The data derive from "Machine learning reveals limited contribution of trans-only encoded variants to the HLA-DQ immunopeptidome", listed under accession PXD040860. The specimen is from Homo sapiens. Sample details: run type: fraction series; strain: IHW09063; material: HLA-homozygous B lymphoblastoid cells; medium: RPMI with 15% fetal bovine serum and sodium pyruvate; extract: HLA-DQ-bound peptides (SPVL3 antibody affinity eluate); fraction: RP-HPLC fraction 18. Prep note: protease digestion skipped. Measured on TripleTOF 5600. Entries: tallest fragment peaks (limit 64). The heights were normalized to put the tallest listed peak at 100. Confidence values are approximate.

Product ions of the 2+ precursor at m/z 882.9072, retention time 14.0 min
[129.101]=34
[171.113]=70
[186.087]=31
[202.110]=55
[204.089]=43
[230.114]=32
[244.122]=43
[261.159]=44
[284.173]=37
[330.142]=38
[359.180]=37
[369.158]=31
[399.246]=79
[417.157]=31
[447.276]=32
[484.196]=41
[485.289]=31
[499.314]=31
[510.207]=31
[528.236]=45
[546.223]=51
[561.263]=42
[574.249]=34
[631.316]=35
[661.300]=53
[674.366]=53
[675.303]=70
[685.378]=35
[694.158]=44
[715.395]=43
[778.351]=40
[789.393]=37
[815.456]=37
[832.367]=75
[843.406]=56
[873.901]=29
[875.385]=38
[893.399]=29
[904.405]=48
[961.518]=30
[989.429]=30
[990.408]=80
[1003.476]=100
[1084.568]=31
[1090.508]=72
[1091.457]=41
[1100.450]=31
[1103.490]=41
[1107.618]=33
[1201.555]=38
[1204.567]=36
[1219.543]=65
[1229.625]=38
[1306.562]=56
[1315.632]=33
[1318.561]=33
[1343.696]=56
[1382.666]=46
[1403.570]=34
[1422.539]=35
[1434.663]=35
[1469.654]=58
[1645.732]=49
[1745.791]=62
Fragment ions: 171.113 (a2), 244.122 (y2-NH3), 261.159 (y2), 528.236 (b5-H2O), 561.263 (y5), 574.249 (int. PPSYE), 674.366 (y6), 675.303 (b6), 789.393 (y7), 832.367 (y15++), 843.406 (b8-H2O), 873.901 (precursor-H2O++), 904.405 (y8), 1003.476 (y9), 1090.508 (y10), 1091.457 (b10), 1201.555 (y11-H2O), 1204.567 (b11), 1219.543 (y11), 1318.561 (b12), 1382.666 (y12), 1469.654 (y13), 1645.732 (y15-H2O)
Match: TPPSYESVDDINADKN [0.99]
Calculated mass: 1763.7850 Da
Matched intensity: 42%
Bond coverage: 12 of 15
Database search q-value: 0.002
From protein: IST1 homolog (IST1, P53990)
Organism: Homo sapiens
Precursor neutral mass: 1763.800 Da
Order not fixed by the main ion series: A13-D14, K15-N16